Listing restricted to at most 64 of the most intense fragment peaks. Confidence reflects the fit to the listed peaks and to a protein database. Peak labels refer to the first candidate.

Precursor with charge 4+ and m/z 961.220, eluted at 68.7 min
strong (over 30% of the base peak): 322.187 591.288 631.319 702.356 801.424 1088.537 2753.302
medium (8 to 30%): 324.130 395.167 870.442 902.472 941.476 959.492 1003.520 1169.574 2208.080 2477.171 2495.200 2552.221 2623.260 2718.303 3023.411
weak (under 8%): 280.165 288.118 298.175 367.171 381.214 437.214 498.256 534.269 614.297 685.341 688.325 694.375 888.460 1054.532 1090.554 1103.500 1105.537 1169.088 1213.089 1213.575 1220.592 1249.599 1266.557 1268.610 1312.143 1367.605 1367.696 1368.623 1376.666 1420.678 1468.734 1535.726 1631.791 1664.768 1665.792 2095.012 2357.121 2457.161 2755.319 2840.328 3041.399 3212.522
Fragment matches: {"322.187": "y2 +FR", "437.214": "y3 +D", "534.269": "y4 +P", "631.319": "y5 +P", "702.356": "y6 +A", "902.472": "y8 +TV", "1003.520": "y9 +T", "1090.554": "y10 +S", "2457.161": "y23", "324.130": "b3 +[Acetyl]-GSH", "395.167": "b4 +A", "591.288": "b6 +PV", "801.424": "b8 +PI", "888.460": "b9 +S", "959.492": "b10 +A", "1088.537": "b11 +E", "2095.012": "b20", "2208.080": "b21 +L", "2495.200": "b24 +ESA", "2552.221": "b25 +G", "2623.260": "b26 +A", "1312.143": "b26^2", "1376.666": "b27^2 +E", "614.297": "y5-NH3", "870.442": "b9-H2O", "941.476": "b10-H2O", "1367.696": "b14-H2O", "1468.734": "b15-H2O", "1631.791": "b16-H2O", "2477.171": "b24-H2O", "3023.411": "b30-H2O", "367.171": "a4", "280.165": "int PIS-H2O", "288.118": "int SAE", "298.175": "int PIS", "498.256": "int PISAE"}
ID: [Acetyl]-GSHAPVPISAEPTVTYSSDRLESAGAESTTVAPPDFR - 99%
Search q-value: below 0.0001
Protein match: 5'-nucleotidase (SMACR_07294, A0A8S8ZNS7)
Residues: 2-38
Taxon: Sordaria macrospora
Neutral mass: 3840.851 Da
Residues the ladder does not order: G1-H3, P5-V6, P7-I8, P12-V14, T15-R20, E22-A24, T30-V31, F36-R37

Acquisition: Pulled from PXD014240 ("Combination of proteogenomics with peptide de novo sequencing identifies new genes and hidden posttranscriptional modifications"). The sample was obtained from Sordaria macrospora. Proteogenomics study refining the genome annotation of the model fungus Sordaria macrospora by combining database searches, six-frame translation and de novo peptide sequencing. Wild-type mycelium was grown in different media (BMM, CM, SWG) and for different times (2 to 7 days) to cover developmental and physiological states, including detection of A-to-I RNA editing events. Recorded for this sample: strain: R19027 (wild type); genotype: wild type; genome: PRJNA391581; material: mycelium; time: 7 days; medium: BMM liquid medium; method: trypsin digestion, pH 8. Protease used: trypsin.